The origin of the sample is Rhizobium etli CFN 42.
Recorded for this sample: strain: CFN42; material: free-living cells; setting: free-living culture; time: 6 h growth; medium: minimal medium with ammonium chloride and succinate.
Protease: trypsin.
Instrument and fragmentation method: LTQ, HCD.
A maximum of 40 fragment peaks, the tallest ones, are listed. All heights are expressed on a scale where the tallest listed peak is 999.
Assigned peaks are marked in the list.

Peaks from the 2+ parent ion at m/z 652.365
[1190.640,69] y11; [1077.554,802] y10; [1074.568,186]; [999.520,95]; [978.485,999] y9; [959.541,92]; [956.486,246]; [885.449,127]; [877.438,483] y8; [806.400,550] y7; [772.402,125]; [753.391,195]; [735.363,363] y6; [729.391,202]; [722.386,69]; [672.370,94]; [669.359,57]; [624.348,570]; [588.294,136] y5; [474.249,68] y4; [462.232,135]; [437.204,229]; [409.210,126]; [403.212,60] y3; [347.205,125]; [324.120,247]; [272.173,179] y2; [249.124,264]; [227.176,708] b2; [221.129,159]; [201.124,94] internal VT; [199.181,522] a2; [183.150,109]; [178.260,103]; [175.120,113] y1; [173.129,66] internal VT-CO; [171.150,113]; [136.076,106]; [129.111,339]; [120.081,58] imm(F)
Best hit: ILVTAAFNAMPR
Confidence in the match: very strong
Modifications: none; Calculated mass: 1302.7118 Da; Bond coverage: 11 of 11; Species: Rhizobium etli; Precursor neutral mass: 1302.715 Da